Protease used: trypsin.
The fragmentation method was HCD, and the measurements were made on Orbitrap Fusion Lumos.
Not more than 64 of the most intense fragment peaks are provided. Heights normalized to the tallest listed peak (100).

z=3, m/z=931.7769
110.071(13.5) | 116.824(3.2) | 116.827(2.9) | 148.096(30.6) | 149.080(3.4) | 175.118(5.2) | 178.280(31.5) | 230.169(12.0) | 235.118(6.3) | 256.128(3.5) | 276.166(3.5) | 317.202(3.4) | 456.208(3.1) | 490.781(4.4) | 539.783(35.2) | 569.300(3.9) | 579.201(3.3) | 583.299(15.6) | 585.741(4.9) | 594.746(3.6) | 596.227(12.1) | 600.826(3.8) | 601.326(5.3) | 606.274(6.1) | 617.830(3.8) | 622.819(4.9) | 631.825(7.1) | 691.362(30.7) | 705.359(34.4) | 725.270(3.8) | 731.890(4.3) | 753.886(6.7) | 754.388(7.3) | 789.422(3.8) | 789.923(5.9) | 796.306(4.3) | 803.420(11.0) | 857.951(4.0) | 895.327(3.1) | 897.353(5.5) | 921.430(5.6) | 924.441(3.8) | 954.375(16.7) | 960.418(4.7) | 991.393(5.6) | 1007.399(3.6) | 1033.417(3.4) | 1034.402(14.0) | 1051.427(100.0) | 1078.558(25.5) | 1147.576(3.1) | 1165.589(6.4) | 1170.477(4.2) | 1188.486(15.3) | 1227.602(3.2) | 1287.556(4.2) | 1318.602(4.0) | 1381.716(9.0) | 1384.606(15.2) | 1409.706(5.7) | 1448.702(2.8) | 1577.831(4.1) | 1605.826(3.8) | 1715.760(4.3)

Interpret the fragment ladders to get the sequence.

Precursor at m/z 931.7769 and 3+, hence neutral mass 2792.309 Da.

In the y series, reading runs from the C-terminus and begins at water plus a proton (19.018):
y1 175.118: +156.100 = R
y2 276.166: +101.048 = T
y4 596.227: +320.061 = a mass that would fit C(+57.02) + C(+57.02)
y5 725.270: +129.043 = E
y6 796.306: +71.036 = A
y7 897.353: +101.047 = T
y8 954.375: +57.022 = G
y9 1051.427: +97.052 = P
y10 1188.486: +137.059 = H
y11 1287.556: +99.070 = V
y12 1384.606: +97.050 = P
y 1715.760: +331.154 = unidentified residues
Mass difference, last y ion to MH+: 1077.56 = unidentified residues

Beginning at a proton (1.007), read the b ions from the N-terminus:
b1 317.202: +316.195 = S with the terminal +229.16
b3 606.274: +289.072 = a gap that may be C(+57.02) + E (this step gives no order)
b5 1078.558: +472.284 = a gap that may be D + K(+229.16) (this step gives no order)
b6 1165.589: +87.031 = S
b8 1409.706: +244.117 = a gap that may be F + P, or L/I + M (this step gives no order)
b10 1605.826: +196.120 = a gap that may be P + V (this step gives no order)

Reading, N- to C-terminus: (tmt)-S[gap 289.072][gap 472.284]S[gap 244.117]PVHPGTAE[gap 320.061]TR (unresolved stretches are given as masses).

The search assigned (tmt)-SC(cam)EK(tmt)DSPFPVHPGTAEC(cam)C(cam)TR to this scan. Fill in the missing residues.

289.072 Da is C(cam)E, whose residues add up to 289.073.
472.284 Da is K(tmt)D, whose residues add up to 472.285.
244.117 Da is PF, whose residues add up to 244.121.
320.061 Da is C(cam)C(cam), whose residues add up to 320.061.
Its calculated mass is 2792.309 Da, and the precursor gives 2792.309.

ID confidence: near certain, 99%
Interpreted peaks: 110.071 is immonium H, 175.118 is y1, 230.169 is cleaved tag, 235.118 is internal HP, 256.128 is internal PGT, 276.166 is y2, 317.202 is b1, 456.208 is internal PGTAE, 539.783 is b5^2, 579.201 is y4-17, 583.299 is b6^2, 585.741 is y10-18^2, 594.746 is y10^2, 596.227 is y4, 606.274 is b3, 622.819 is b7-18^2, 631.825 is b7^2, 705.359 is b8^2, 725.270 is y5, 753.886 is b9^2, 754.388 is b9^2 M+1, 796.306 is y6, 803.420 is b10^2, 897.353 is y7, 954.375 is y8, 1033.417 is y9-18, 1034.402 is y9-17, 1051.427 is y9, 1078.558 is b5, 1147.576 is b6-18, 1165.589 is b6, 1170.477 is y10-18, 1188.486 is y10, 1287.556 is y11, 1381.716 is a8, 1384.606 is y12, 1409.706 is b8, 1577.831 is a10, 1605.826 is b10, 1715.760 is y15